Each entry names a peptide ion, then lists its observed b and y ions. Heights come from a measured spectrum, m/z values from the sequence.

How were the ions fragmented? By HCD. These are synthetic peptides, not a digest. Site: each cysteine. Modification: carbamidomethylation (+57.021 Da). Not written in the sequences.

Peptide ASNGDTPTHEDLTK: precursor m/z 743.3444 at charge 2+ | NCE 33
(147.1128, 570) [y1] (159.0764, 146) [b2] (248.1605, 214) [y2] (361.2445, 178) [y3] (470.7404, 195) [y8^2+]
(476.2715, 129) [y4] (521.2642, 185) [y9^2+] (578.7776, 69) [y10^2+] (605.3141, 170) [y5] (607.2884, 158) [y11^2+]
(742.3730, 256) [y6] (843.4207, 145) [y7] (940.4734, 999) [y8] (1041.5211, 264) [y9] (1156.5481, 194) [y10]
(1213.5696, 168) [y11]

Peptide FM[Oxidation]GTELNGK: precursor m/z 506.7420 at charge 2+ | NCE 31
(147.1128, 104) [y1] (204.1343, 225) [y2] (295.1111, 262) [b2] (318.1772, 249) [y3] (352.1326, 26) [b3]
(431.2613, 133) [y4] (433.2078, 72) [y8^2+] (560.3038, 110) [y5] (582.2228, 16) [b5] (661.3515, 86) [y6]
(695.3069, 9) [b6] (718.3730, 999) [y7] (809.3498, 6) [b7] (865.4084, 174) [y8]

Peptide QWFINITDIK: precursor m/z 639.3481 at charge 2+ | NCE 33
(147.1128, 532) [y1] (260.1969, 857) [y2] (315.1452, 199) [b2] (375.2238, 225) [y3] (462.2136, 142) [b3]
(476.2715, 470) [y4] (589.3555, 255) [y5] (703.3985, 999) [y6] (816.4825, 578) [y7] (963.5510, 770) [y8]
(1131.5834, 26) [b9] (1149.6302, 53) [y9]

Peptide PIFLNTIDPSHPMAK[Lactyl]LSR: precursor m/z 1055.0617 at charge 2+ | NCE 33
(175.1190, 173) [y1] (211.1441, 287) [b2] (358.2125, 264) [b3] (471.2966, 80) [b4] (575.3511, 42) [y4]
(874.4815, 327) [y7] (1011.5404, 79) [y8] (1011.5510, 79) [b9] (1195.6252, 999) [y10] (1310.6521, 161) [y11]
(1423.7362, 65) [y12] (1524.7839, 65) [y13] (1638.8268, 81) [y14]

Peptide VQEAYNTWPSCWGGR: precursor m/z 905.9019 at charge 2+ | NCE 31
(175.1190, 465) [y1] (228.1343, 443) [b2] (232.1404, 86) [y2] (289.1619, 179) [y3] (357.1768, 436) [b3]
(410.1819, 67) [y7^2+] (428.2140, 121) [b4] (475.2412, 163) [y4] (503.2216, 6) [y8^2+] (610.7669, 17) [y10^2+]
(635.2719, 49) [y5] (692.2986, 7) [y11^2+] (722.3039, 142) [y6] (792.3384, 5) [y13^2+] (819.3566, 999) [y7]
(856.3677, 12) [y14^2+] (1005.4360, 336) [y8] (1089.5000, 94) [b9] (1106.4836, 187) [y9] (1220.5266, 267) [y10]
(1383.5898, 193) [y11] (1454.6270, 106) [y12] (1583.6696, 113) [y13]

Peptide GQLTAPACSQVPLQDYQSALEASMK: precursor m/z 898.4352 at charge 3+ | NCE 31
(147.1128, 254) [y1] (186.0873, 999) [b2] (278.1533, 163) [y2] (283.1361, 48) [y5^2+] (299.1714, 292) [b3]
(365.1853, 238) [y3] (400.2191, 458) [b4] (436.2224, 443) [y4] (471.2562, 383) [b5] (482.7420, 36) [y9^2+]
(564.2737, 53) [y10^2+] (565.2650, 180) [y5] (568.3090, 39) [b6] (639.3461, 172) [b7] (678.3491, 244) [y6]
(685.8165, 60) [y12^2+] (742.3585, 13) [y13^2+] (749.3862, 280) [y7] (790.8849, 772) [y14^2+] (799.3767, 72) [b8]
(836.4182, 763) [y8] (840.4191, 152) [y15^2+] (886.4088, 52) [b9] (947.9644, 82) [y17^2+] (964.4768, 371) [y9]
(1014.4673, 166) [b10] (1063.4983, 35) [y19^2+] (1112.0247, 139) [y20^2+] (1113.5358, 200) [b11] (1127.5402, 297) [y10]
(1210.5885, 8) [b12] (1242.5671, 425) [y11] (1318.6384, 27) [y24^2+] (1323.6726, 13) [b13] (1370.6256, 316) [y12]
(1483.7097, 113) [y13] (1566.7581, 6) [b15] (1580.7625, 555) [y14] (1679.8309, 73) [y15]